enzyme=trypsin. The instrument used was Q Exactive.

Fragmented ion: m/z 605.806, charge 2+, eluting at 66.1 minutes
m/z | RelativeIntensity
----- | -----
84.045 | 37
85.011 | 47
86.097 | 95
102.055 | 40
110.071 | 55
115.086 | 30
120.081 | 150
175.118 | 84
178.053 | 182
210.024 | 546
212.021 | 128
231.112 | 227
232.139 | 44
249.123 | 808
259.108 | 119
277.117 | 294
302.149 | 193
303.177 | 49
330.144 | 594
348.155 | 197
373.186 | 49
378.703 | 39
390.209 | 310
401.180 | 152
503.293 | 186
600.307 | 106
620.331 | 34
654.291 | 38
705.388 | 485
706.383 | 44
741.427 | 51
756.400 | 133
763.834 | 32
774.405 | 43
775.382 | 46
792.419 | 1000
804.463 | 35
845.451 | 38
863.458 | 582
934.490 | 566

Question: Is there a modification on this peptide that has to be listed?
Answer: No modifications to list.

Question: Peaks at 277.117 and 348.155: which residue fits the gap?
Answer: Between the peaks lies a gap of 71.038, matching alanine (A), for which the residue mass is 71.037.

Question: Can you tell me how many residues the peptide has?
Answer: Residue count: 12.

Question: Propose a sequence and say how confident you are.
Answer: EFAASTTLSAGR (secure)

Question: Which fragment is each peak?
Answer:
792.419: y8
249.123: a2
330.144: b3-H2O
863.458: y9
934.490: y10
705.388: y7
390.209: y4
277.117: b2
348.155: b3
503.293: y5
401.180: b4-H2O
120.081: imm F
259.108: b2-H2O
86.097: imm L/I
175.118: y1
373.186: y4-NH3
303.177: y3
232.139: y2
774.405: y8-H2O
102.055: a1
845.451: y9-H2O
84.045: imm E-H2O